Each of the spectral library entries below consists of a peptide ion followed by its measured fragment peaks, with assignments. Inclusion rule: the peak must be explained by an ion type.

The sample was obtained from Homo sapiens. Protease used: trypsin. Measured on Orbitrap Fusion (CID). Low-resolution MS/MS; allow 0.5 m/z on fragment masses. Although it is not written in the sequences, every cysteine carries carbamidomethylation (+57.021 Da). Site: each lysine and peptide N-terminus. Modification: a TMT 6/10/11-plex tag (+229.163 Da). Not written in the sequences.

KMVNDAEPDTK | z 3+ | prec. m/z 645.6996
376.41   10.6 y(1), 477.49   64.5 y(2), 559.68   53.0 y(8)²⁺ or b(6)²⁺, 592.35   15.1 y(3), 689.37   100.0 y(4), 730.36   69.7 b(9)²⁺, 818.31   9.9 y(5), 819.50   3.7 y(5) 13C
889.34   80.8 y(6)
Conf.: 99%

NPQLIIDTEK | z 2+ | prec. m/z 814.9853
344.22   66.3 b(1), 376.28   41.3 y(1), 377.19   14.3 y(1) 13C, 569.25   22.8 b(3), 606.37   100.0 y(3), 643.87   11.8 y(9)²⁺, 682.31   36.6 b(4), 721.18   43.8 y(4)
795.26   45.4 b(5), 834.29   41.4 y(5), 908.35   21.3 b(6), 947.25   24.9 y(6), 1023.29   41.7 b(7), 1285.51   43.2 y(9)
Conf.: 99%